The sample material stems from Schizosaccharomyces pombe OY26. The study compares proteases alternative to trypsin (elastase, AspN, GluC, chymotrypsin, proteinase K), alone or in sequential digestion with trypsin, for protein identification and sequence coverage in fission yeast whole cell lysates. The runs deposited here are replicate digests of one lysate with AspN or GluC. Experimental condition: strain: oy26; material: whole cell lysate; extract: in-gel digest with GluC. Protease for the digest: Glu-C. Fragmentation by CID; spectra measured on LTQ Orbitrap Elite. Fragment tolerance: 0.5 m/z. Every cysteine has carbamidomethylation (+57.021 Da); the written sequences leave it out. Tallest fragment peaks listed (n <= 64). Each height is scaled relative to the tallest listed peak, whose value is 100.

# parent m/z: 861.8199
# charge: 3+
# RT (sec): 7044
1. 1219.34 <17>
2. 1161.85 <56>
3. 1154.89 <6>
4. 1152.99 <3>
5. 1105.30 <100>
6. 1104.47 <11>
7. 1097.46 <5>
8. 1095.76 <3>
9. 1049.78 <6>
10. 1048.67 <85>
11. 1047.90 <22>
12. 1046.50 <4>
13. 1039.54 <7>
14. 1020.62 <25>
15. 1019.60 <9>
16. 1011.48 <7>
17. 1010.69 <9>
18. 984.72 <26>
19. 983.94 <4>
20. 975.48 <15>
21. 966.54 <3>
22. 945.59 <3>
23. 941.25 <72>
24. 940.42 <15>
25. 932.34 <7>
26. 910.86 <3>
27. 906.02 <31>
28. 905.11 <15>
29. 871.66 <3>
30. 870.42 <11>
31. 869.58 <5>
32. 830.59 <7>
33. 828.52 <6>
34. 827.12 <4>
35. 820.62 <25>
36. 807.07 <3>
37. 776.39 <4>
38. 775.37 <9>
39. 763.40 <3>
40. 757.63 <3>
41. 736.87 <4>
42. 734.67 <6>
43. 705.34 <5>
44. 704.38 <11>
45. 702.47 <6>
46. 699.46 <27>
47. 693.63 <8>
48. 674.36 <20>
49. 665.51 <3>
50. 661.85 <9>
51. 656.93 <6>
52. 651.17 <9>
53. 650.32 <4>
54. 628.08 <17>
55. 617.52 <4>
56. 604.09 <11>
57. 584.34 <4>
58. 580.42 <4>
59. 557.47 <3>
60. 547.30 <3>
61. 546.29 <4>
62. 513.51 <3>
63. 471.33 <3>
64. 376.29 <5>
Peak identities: y3 at 376.29, y4-H2O at 471.33, y5 at 546.29, b17+++ at 604.09, b12++ at 661.85, a6 or b20-H2O+++ at 674.36, b21+++ at 699.46, b6 at 702.47, y7 at 704.38, y7 isotope at 705.34, b14++ at 763.40, y8 at 775.37, y8 isotope at 776.39, b7 at 830.59, b16++ at 869.58, b17++ at 905.11, b18++ at 940.42, y10 at 945.59, b19-H2O++ or b19-NH3++ at 975.48, b20-H2O++ at 1010.69, b20++ at 1019.60, y21++ at 1046.50, b21++ at 1047.90, b22++ at 1104.47
Putative peptide: YLSKPLKPSPPIFGLVAASAGLLDE - 0.99
Formula: C122H195N27O34; Theoretical neutral mass: 2582.4360 Da; Cleavages seen: 12 of 24; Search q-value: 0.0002; Protein match: CTP synthase (ura7, O42644); Location: 535-559; Protein's organism: Schizosaccharomyces pombe; Observed mass: 2582.438 Da; Residues whose order the peaks leave open: Y1-K4, P5-L6, P8-I12, F13-G14, S19-A20, L23-E25